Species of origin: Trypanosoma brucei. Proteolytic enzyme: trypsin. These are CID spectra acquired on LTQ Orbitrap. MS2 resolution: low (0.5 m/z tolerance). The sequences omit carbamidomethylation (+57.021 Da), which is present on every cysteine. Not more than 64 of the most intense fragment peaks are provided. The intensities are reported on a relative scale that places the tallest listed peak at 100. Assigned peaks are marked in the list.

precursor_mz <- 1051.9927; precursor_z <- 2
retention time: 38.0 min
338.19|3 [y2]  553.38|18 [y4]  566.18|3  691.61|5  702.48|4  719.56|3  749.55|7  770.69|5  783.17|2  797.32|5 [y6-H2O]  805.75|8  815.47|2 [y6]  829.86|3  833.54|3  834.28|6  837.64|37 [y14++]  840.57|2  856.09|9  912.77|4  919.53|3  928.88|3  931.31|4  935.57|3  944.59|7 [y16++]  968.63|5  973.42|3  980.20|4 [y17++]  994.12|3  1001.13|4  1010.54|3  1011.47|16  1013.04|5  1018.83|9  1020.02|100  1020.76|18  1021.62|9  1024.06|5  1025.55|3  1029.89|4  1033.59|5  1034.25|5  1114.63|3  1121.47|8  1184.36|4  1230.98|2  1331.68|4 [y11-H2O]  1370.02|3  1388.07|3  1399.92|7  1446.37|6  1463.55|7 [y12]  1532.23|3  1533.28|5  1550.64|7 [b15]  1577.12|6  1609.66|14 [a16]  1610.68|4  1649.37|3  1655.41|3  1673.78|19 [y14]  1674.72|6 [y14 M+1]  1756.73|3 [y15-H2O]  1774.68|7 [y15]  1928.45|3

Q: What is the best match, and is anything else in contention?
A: GSALTPINM[Oxidation]ESGNFDSKYR (confidence 0.99)

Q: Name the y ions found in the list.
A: y2, y4, y6, y12, y14, y15, y16 and y17.

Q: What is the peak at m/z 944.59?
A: Peak at m/z 944.59, assigned y16++: the last 16 residues (LTPINMESGNFDSKYR), charge 2+.